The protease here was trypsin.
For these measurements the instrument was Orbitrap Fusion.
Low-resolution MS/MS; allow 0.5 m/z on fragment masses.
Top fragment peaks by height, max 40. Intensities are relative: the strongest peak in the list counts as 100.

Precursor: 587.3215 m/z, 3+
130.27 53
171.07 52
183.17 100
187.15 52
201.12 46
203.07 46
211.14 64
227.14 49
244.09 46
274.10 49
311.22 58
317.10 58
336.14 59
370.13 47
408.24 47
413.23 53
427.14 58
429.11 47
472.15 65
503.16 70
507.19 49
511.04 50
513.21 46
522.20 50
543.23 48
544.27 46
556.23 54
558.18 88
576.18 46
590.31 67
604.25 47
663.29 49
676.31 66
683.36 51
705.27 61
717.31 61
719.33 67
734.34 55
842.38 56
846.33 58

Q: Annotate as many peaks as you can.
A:
m/z 183.17: a2
m/z 503.16: y4
m/z 590.31: y5
m/z 676.31: y13²⁺
m/z 472.15: b10²⁺
m/z 211.14: b2
m/z 717.31: b8
m/z 317.10: y3
m/z 522.20: y9²⁺

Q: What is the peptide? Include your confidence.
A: PIVVHGGGPEINSWLGK
Match probability: 0.99

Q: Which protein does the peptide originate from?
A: Acetylglutamate kinase (argB, Q116Q9), residues 66 to 82.

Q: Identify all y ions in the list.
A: y3, y4, y5, y9 and y13.

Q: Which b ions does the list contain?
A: b2, b8 and b10.

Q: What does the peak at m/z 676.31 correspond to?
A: The signal at m/z 676.31 is annotated y13²⁺: the last 13 residues (HGGGPEINSWLGK), charge 2+.